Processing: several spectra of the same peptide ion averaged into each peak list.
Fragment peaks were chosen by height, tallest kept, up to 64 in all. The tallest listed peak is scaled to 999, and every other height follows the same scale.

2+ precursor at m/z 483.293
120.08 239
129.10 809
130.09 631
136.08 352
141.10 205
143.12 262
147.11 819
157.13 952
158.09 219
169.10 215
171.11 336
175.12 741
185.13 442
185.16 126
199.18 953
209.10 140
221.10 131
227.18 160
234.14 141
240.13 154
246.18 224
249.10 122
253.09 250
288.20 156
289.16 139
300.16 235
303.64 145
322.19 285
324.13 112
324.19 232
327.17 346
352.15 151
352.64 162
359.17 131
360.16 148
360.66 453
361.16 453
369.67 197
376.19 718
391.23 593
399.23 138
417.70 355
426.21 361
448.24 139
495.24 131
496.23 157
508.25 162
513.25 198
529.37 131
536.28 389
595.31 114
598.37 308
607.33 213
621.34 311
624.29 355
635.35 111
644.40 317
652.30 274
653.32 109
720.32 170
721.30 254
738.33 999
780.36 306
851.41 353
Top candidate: IAHDLAVVK
Confidence: very strong, 99%
Other candidates: none
PTMs: none | Calculated mass: 964.5706 Da | Explained intensity: 31% | Cleavages seen: 6 of 8 | Protein's organism: Escherichia coli
Assignments:
157.13 a2
147.11 y1
129.10 y1-H2O
130.09 y1-NH3
391.23 y7^2
185.13 b2
644.40 y6
621.34 b6
322.19 b3
300.16 internal-DLA
246.18 y2
399.23 internal-DLAV
529.37 y5
324.13 internal-AHD

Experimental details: The biological source of the sample is Escherichia coli. Fragmented using HCD.